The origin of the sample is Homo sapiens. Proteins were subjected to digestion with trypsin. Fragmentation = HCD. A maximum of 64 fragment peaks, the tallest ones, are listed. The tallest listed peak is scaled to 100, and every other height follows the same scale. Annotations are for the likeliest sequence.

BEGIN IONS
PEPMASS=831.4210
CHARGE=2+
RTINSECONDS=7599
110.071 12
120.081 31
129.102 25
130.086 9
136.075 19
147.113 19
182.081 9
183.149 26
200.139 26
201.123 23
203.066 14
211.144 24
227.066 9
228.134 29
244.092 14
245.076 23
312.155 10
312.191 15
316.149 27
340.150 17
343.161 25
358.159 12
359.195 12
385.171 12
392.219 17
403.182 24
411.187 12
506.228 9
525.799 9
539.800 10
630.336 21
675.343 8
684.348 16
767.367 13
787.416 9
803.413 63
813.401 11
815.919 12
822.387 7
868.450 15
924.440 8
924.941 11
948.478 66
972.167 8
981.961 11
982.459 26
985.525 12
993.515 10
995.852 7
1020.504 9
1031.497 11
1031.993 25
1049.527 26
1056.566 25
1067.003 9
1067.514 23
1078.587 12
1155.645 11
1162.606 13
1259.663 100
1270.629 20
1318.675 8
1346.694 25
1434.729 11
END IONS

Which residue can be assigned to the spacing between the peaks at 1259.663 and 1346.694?
Between the peaks lies a gap of 87.031, matching serine (S), for which the residue mass is 87.032.

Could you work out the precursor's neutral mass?
Computed: 1660.827 Da. Method: (m/z − 1.00728) × 2.

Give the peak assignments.
Y immonium = 136.075, y(1) = 182.081, b(2) = 203.066, PLT internal = 312.191, b(3) = 316.149, b(4)-H2O = 385.171, y(3) = 392.219, b(4) = 403.182, y(11)++ = 630.336, b(13)-H2O++ = 675.343, b(13)++ = 684.348, y(8) = 948.478, y(9) = 1049.527, y(10) = 1162.606, y(11) = 1259.663, b(12) = 1270.629, y(12) = 1346.694

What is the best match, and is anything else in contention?
SDISPLTPRESSPLY
ID confidence: 99%

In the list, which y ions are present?
y1, y3, y8, y9, y10, y11 and y12.

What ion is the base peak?
m/z 1259.663 corresponds to y(11), i.e. the last 11 residues (PLTPRESSPLY), charge 1+.

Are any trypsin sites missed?
Yes; the enzyme missed 1, after R9.